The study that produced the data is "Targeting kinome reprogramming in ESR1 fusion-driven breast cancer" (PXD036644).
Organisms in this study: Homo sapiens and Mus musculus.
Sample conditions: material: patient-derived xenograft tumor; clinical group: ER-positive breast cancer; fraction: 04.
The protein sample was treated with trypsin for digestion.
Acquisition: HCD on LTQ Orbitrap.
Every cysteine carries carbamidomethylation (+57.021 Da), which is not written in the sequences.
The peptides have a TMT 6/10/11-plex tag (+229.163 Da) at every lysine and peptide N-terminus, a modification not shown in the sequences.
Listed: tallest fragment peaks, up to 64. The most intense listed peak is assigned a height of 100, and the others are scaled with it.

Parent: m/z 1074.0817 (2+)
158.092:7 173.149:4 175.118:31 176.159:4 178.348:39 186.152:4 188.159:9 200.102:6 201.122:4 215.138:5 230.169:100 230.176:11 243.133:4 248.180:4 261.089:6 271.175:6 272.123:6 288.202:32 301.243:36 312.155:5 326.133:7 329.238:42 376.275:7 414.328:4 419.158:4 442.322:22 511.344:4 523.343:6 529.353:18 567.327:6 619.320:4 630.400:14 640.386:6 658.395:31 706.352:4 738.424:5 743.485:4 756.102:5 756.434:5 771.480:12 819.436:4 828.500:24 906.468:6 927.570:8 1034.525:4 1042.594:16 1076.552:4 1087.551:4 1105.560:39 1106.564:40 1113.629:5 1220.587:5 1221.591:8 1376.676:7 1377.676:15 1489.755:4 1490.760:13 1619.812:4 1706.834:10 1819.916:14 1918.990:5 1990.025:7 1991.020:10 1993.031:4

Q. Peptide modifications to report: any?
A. No modifications to list.

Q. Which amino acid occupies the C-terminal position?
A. It is arginine (R).

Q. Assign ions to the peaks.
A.
  158.092 y1-NH3
  175.118 y1
  200.102 int. AQ
  201.122 int. LS
  215.138 int. EL-CO
  230.169 cleaved tag
  243.133 int. EL
  261.089 int. ME
  271.175 y2-NH3
  272.123 int. GVD
  288.202 y2
  301.243 a1
  329.238 b1
  414.328 a2
  419.158 int. SAME
  442.322 b2
  511.344 b3-H2O
  529.353 b3
  619.320 y5
  630.400 a4
  640.386 b4-H2O
  658.395 b4
  706.352 y6
  743.485 a5
  771.480 b5
  819.436 y7
  828.500 b6
  906.468 y8
  927.570 b7
  1034.525 y9
  1042.594 b8
  1087.551 y10-H2O
  1105.560 y10
  1106.564 y10 isotope
  1113.629 b9
  1220.587 y11
  1376.676 y13
  1489.755 y14

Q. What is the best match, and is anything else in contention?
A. {"VLSELGVDAQSLSAMEIR": 0.99}

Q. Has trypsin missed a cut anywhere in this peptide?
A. Zero missed sites.

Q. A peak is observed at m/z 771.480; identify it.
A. The annotation at m/z 771.480 is b5, which stands for the first 5 residues (VLSEL), charge 1+.